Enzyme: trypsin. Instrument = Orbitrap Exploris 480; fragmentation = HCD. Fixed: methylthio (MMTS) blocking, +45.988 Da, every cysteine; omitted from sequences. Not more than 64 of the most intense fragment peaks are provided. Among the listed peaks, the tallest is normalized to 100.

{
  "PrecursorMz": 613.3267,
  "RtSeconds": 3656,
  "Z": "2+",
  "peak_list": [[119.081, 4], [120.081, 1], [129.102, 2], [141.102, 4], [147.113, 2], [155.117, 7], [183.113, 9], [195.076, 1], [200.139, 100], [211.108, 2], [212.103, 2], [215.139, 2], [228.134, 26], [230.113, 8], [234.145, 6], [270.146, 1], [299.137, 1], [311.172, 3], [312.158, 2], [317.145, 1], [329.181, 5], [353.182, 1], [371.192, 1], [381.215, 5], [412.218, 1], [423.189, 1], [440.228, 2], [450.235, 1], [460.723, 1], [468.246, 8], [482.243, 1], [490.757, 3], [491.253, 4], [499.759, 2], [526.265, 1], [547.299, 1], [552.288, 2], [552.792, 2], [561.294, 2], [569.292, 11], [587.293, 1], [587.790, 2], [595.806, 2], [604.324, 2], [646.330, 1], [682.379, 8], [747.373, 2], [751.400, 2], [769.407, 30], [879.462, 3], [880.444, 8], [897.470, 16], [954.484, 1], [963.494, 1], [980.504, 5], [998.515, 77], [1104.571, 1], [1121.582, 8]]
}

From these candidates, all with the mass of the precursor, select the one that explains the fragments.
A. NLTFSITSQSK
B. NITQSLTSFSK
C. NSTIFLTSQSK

Answer: B

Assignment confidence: 0.99
Marked peaks:
m/z 200.139: a2
m/z 998.515: y9
m/z 769.407: y7
m/z 228.134: b2
m/z 897.470: y8
m/z 569.292: y5
m/z 880.444: y8-17
m/z 682.379: y6
m/z 468.246: y4
m/z 230.113: internal TQ
m/z 234.145: y2
m/z 329.181: b3
m/z 980.504: y9-18
m/z 381.215: y3
m/z 491.253: y9-17^2
m/z 879.462: y8-18
m/z 490.757: y9-18^2
m/z 311.172: b3-18
m/z 604.324: parent-18^2
m/z 147.113: y1
m/z 212.103: internal TQ-18
m/z 129.102: y1-18
m/z 312.158: b3-17
m/z 499.759: y9^2
m/z 440.228: y8-18^2
m/z 211.108: b2-17
m/z 215.139: internal IT
m/z 751.400: y7-18
m/z 120.081: imm F
m/z 317.145: internal TQS
m/z 547.299: y10-18^2
m/z 526.265: b5-18
m/z 299.137: internal TQS-18
m/z 423.189: internal TSFS
m/z 450.235: y4-18